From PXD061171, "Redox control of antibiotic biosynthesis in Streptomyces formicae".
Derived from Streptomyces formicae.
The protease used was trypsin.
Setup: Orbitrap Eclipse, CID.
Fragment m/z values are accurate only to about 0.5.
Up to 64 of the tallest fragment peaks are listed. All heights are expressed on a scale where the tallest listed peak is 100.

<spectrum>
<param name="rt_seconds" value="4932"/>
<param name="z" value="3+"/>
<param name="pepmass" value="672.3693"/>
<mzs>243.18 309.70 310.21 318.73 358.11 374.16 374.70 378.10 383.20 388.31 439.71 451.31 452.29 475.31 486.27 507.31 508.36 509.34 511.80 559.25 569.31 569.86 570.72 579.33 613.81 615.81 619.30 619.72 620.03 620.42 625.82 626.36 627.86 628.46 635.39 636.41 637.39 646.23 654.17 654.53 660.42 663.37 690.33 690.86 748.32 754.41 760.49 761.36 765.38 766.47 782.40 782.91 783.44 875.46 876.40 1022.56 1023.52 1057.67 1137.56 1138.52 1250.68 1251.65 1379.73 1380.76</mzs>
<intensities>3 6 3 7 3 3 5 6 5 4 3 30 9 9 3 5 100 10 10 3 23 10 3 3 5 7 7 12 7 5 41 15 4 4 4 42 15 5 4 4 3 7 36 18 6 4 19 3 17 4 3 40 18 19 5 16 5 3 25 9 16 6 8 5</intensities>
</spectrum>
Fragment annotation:
  508.36 y2
  636.41 y3
  625.82 b9++
  782.91 b12++
  690.33 b10++
  451.31 y1
  1137.56 b8
  569.31 b8++
  760.49 b5
  875.46 b6
  765.38 y4
  1250.68 b9
  1022.56 b7
  637.39 y3 M+1
  511.80 b7++
  509.34 y2 M+1
  475.31 b2
  1138.52 b8 M+1
  452.29 y1 M+1
  1379.73 b10
  318.73 y3++
  1251.65 b9 M+1
  1023.52 b7 M+1
  383.20 y4++
  876.40 b6 M+1
  1380.76 b10 M+1
  628.46 y8++
  754.41 b11++
  766.47 y4 M+1
  761.36 b5 M+1
Assignment: [+304.2071]-AVDGLDFDLEQGK[+304.2071] 0.99
Modified residues: a TMTpro tag on the N-terminus and a TMTpro tag on K13; Molecular formula: C77[13C]14H145N17[15N]4O29; Theoretical neutral mass: 2014.0868 Da; Mass error: -0.4 ppm; Matched intensity: 73%; Backbone bonds with an ion: 9 of 12; Protein: Oligopeptide transport system permease protein OppB (KY5_5220c, A0A291QFA4); Protein's organism: Streptomyces formicae; Order not fixed by the main ion series: A1-V2, D3-L5